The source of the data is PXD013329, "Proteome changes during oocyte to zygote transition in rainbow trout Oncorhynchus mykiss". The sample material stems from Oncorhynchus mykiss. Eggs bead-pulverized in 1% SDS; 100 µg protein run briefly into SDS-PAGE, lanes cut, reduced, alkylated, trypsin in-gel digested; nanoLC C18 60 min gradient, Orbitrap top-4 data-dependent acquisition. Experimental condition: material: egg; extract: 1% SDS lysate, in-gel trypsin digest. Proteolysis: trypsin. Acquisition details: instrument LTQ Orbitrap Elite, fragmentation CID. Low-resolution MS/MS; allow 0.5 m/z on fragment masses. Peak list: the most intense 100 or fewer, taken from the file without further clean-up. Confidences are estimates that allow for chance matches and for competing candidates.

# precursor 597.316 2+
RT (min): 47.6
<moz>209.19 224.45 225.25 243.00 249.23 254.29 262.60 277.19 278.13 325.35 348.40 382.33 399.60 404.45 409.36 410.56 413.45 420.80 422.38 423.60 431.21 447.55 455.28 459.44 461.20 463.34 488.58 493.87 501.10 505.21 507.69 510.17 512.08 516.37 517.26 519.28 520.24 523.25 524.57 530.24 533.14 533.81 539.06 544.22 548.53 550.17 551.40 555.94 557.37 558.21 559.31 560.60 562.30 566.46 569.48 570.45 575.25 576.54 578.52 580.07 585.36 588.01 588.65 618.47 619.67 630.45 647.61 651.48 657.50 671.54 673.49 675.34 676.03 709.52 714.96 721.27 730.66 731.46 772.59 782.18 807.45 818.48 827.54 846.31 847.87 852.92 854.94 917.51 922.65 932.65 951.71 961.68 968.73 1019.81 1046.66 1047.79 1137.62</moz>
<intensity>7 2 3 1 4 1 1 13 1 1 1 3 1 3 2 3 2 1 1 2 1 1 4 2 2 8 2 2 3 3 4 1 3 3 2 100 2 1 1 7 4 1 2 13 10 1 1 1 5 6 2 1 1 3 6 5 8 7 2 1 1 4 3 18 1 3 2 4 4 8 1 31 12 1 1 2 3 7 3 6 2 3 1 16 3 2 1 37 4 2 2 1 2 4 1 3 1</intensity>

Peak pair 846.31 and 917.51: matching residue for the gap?
The difference is 71.20, which corresponds to alanine (A), residue mass 71.04.

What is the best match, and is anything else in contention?
* YLADLVPM[+15.9949]QK - 99%

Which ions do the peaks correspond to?
ion	m/z
y4	519.28
y8	917.51
b6	675.34
y5	618.47
y7	846.31
b2	277.19
b4	463.34
y6	731.46
b5-H2O	558.21
a2	249.23
b6-H2O	657.50
b7	772.59
y4 13C	520.24
y8++	459.44
b5-H2O 13C	559.31

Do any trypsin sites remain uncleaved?
No, none.

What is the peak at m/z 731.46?
That's y6 at m/z 731.46, in other words the last 6 residues (LVPMQK), charge 1+.

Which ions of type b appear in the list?
b2, b4, b6 and b7.

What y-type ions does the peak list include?
y4, y5, y6, y7 and y8.